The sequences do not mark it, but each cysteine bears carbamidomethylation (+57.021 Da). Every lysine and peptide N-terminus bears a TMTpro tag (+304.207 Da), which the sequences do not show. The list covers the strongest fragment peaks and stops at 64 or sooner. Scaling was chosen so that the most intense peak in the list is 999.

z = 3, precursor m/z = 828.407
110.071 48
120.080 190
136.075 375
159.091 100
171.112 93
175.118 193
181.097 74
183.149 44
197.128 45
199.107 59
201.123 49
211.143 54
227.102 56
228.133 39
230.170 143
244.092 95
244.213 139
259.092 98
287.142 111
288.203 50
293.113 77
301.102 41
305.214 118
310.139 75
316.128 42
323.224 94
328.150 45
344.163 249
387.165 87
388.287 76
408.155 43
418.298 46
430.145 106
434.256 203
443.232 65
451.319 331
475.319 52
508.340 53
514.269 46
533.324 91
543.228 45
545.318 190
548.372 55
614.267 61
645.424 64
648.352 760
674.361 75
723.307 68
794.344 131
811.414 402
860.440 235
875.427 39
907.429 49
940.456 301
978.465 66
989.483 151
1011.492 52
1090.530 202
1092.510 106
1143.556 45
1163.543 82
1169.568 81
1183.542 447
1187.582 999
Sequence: EVDYEAGDIPTEWEAWIR 99%
Elemental formula: C107[13C]7H164N24[15N]2O36 | Bond coverage: 15 of 17 | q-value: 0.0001 | Species: Mus musculus | Order not shown by the fragments: G7-D8, A15-W16
Peak annotations:
175.118	y1
288.203	y2
545.318	y4
674.361	y5
860.440	y6
989.483	y7
1090.530	y8
1187.582	y9
434.256	b1
533.324	b2
648.352	b3
811.414	b4
940.456	b5
1011.492	b6
1183.542	b8
1169.568	y9-H2O
171.112	PT-CO internal
181.097	PT-H2O internal
183.149	IP-CO internal
199.107	PT internal
211.143	IP internal
244.092	AGD internal
293.113	YE internal
310.139	PTE-H2O internal
316.128	EW internal
328.150	PTE internal
387.165	WEA internal
136.075	Imm-Y
159.091	Imm-W
305.214	cleaved tag

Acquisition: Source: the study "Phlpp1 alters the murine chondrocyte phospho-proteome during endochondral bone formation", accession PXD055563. The sample under study is from Mus musculus. Sample conditions: material: chondrocytes; extract: total protein (unenriched); fraction: 04. Digestion: trypsin. Acquisition was done on Orbitrap Fusion Lumos.